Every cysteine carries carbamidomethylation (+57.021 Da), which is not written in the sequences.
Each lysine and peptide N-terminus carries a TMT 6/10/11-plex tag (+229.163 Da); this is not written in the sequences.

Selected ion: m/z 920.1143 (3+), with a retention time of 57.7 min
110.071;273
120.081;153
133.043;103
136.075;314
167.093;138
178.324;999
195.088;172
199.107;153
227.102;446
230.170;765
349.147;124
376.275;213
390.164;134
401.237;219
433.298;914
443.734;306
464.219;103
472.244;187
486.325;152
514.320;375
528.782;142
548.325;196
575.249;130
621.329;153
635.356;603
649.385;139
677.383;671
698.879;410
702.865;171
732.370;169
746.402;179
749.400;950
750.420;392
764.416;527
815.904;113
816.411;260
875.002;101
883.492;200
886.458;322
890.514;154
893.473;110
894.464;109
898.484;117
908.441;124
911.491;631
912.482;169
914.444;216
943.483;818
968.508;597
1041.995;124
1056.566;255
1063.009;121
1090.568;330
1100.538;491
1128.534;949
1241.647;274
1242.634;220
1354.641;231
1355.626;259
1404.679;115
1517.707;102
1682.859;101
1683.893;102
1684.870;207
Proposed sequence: GNLYSFGCPEYGQLGHNSDGK (prob. 99%)
Modifications: only the fixed ones | Formula: C115[13C]8H182N30[15N]2O38S | Calculated mass: 2757.3223 Da | Precursor mass error: -0.4 ppm | Cleavages seen: 17 of 20 | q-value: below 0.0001 | From protein: Protein RCC2 (RCC2, Q9P258) | Observed mass: 2757.321 Da | Order not fixed by the main ion series: G1-N2, P9-E10, G12-Q13
Interpreted peaks:
Imm-H	110.071
Imm-F	120.081
Imm-C(cam)	133.043
Imm-Y	136.075
internal-GH-CO	167.093
internal-GH	195.088
internal-PE-CO	199.107
internal-PE	227.102
cleaved tag	230.170
y1	376.275
internal-PEY	390.164
b2	401.237
y2	433.298
y6++	443.734
y7++	472.244
a3	486.325
b3	514.320
y8++	528.782
y3	548.325
internal-PEYGQ	575.249
y10++	621.329
y4	635.356
a4	649.385
b4	677.383
y11++	702.865
y5-NH3	732.370
b5-H2O	746.402
y5	749.400
b5	764.416
y13++	815.904
a6	883.492
y6	886.458
b6-H2O	893.473
b6-NH3	894.464
b6	911.491
precursor-NH3+++	914.444
y7	943.483
b7	968.508
y8	1056.566
a8	1100.538
b8	1128.534
y10	1241.647
b10	1354.641
b11	1517.707

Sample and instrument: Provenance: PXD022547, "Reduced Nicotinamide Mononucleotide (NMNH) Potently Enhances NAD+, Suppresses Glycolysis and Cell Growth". organism=Homo sapiens. Recorded for this sample: material: cultured cells. The digesting enzyme was trypsin. Fragmentation was carried out by HCD, with Orbitrap Fusion Lumos as the instrument.